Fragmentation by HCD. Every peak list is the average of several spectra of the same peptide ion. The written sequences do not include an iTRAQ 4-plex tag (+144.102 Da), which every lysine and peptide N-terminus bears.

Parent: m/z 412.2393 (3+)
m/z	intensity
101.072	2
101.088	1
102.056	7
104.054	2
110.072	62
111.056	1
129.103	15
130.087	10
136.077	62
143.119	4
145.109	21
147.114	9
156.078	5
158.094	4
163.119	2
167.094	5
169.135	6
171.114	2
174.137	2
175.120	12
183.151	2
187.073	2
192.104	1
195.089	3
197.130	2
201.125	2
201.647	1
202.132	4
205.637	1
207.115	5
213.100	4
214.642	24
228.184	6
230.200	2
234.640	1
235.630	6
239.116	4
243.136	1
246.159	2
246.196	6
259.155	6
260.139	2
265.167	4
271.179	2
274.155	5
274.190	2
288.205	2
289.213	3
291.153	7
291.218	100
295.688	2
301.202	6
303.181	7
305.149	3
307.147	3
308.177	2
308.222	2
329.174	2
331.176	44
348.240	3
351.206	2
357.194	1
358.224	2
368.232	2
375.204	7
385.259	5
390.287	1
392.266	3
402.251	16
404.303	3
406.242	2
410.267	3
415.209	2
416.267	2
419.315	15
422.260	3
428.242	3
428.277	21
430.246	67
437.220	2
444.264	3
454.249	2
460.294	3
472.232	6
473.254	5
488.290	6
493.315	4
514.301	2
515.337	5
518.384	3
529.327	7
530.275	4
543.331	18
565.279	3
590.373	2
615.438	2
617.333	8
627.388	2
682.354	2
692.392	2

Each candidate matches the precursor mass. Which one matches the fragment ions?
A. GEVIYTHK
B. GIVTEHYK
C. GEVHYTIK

A.

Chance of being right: 99%
Annotation:
102.06  immonium E
110.07  immonium H
136.08  immonium Y
145.11  whole tag
174.14  a1
202.13  b1
214.64  y2²⁺
239.12  int TH
265.17  y3²⁺
274.19  y1-NH3
291.22  y1
303.18  a2
331.18  b2
402.25  a3
406.24  precursor-H2O³⁺
410.27  y2-H2O
428.28  y2
430.25  b3
444.26  y6-NH3²⁺
515.34  a4
529.33  y3
543.33  b4
692.39  y4